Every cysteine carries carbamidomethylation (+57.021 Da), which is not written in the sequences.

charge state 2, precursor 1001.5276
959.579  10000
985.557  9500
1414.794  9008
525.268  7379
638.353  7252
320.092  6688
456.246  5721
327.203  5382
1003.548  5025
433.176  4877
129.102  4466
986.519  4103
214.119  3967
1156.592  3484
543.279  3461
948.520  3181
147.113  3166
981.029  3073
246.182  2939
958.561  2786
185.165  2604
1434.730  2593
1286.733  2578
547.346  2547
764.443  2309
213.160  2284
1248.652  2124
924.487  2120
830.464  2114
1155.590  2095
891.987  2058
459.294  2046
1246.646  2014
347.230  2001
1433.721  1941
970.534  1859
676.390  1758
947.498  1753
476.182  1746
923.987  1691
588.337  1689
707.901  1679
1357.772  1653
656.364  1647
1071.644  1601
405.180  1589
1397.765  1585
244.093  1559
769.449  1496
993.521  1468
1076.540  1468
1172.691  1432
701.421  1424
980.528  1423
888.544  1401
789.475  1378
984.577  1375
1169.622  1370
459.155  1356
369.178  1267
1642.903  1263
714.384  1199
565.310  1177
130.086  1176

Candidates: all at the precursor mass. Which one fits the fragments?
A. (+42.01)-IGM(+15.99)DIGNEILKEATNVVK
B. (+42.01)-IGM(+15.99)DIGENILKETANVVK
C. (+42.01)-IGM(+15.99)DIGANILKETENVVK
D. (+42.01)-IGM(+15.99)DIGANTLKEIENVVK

(+42.01)-IGM(+15.99)DIGANTLKEIENVVK (D). b and y ions matched in the spectrum: 10 for A, 10 for B, 12 for C and 16 for D.

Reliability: secure, 99%
Ions assigned:
  129.102 y1-H2O+
  130.086 y1-NH3+
  147.113 y1+
  246.182 y2+
  320.092 internal GM(+15.99)D
  433.176 internal GM(+15.99)DI
  456.246 internal IENV
  459.294 y4+
  588.337 y5+
  701.421 y6+
  707.901 y13++
  764.443 y14++
  830.464 y7+
  891.987 y17-CH4SO++
  923.987 y17++
  924.487 y17++ isotope
  958.561 y8+
  1071.644 y9+
  1172.691 y10+
  1286.733 y11+
  1357.772 y12+
  1397.765 y13-NH3+
  1414.794 y13+
  1642.903 y15+